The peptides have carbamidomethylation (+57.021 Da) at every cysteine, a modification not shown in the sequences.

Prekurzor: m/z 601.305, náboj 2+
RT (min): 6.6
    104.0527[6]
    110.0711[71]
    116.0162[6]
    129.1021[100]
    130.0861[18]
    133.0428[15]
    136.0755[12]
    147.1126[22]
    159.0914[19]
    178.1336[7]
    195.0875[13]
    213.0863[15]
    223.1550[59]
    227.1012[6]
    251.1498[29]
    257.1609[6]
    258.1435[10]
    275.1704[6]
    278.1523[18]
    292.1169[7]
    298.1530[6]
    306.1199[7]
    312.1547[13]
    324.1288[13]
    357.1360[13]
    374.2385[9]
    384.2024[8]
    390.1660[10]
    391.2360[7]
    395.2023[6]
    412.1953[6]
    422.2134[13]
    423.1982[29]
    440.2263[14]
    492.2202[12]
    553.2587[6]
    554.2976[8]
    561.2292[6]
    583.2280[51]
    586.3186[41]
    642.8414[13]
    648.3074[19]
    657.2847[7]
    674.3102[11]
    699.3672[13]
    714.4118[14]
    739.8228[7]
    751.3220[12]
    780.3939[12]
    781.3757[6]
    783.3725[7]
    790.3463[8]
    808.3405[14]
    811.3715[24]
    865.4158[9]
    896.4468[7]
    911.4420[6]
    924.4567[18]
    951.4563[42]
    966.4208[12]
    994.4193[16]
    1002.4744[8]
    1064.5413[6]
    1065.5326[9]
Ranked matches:
- HIGNPEYLMK [99%]
Molecular formula: C54H84N14O15S
Calculated mass: 1200.5961 Da
Bonds covered: 7 of 9
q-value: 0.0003
Observed mass: 1200.595 Da
Stretches of unproven order: G3-N4, P5-E6
Fragment annotation: 147.1126 [y1]; 278.1523 [y2]; 391.2360 [y3]; 554.2976 [y4]; 780.3939 [y6]; 951.4563 [y8]; 1064.5413 [y9]; 251.1498 [b2]; 422.2134 [b4]; 648.3074 [b6]; 811.3715 [b7]; 924.4567 [b8]; 129.1021 [y1-18]; 130.0861 [y1-17]; 223.1550 [a2]; 783.3725 [a7]; 390.1660 [int(PEY)]; 104.0527 [imm M]; 110.0711 [imm H]; 136.0755 [imm Y]

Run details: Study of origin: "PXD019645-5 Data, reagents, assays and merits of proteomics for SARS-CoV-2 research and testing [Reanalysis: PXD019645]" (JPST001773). Proteolytic enzyme: trypsin. Acquisition instrument: Orbitrap Fusion Lumos.